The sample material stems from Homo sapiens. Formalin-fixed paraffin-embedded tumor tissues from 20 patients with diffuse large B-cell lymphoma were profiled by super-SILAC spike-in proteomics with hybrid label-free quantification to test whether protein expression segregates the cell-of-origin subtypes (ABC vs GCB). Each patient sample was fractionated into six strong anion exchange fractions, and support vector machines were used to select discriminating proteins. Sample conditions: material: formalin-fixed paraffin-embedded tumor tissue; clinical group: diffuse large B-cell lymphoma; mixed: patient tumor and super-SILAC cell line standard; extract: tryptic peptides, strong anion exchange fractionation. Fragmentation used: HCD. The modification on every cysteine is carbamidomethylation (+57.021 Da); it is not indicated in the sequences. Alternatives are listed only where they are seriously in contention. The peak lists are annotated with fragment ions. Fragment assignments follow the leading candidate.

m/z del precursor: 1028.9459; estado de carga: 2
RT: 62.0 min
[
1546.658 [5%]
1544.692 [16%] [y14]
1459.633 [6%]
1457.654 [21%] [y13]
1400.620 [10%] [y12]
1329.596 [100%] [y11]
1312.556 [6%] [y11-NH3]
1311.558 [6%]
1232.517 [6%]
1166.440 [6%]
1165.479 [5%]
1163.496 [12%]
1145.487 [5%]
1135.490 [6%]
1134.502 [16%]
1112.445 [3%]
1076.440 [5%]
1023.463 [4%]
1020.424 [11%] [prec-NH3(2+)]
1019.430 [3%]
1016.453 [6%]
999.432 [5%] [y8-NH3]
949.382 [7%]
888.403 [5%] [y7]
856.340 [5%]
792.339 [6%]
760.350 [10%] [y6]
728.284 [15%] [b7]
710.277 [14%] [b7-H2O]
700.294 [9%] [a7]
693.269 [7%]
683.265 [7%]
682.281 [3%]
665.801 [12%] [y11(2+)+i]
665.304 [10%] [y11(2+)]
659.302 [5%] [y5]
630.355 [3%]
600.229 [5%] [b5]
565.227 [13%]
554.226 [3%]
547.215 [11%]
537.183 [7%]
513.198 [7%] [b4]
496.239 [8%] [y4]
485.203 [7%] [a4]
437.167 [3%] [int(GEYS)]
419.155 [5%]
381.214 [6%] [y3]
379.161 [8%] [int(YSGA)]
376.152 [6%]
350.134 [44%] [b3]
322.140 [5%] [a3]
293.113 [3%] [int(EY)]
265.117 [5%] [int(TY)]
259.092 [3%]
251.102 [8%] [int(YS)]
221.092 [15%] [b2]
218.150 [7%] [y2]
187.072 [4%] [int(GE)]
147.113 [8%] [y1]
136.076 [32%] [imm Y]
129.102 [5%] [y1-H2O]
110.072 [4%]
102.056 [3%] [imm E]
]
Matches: {"YGEYSGAPSEQQTYDYAK": "99%"}
Modified residues: none; Molecular formula: C91H125N21O34; Backbone bonds with an ion: 13 of 17; Species: Homo sapiens; Precursor neutral mass: 2055.877 Da; Stretches of unproven order: Y1-G2, P8-Q11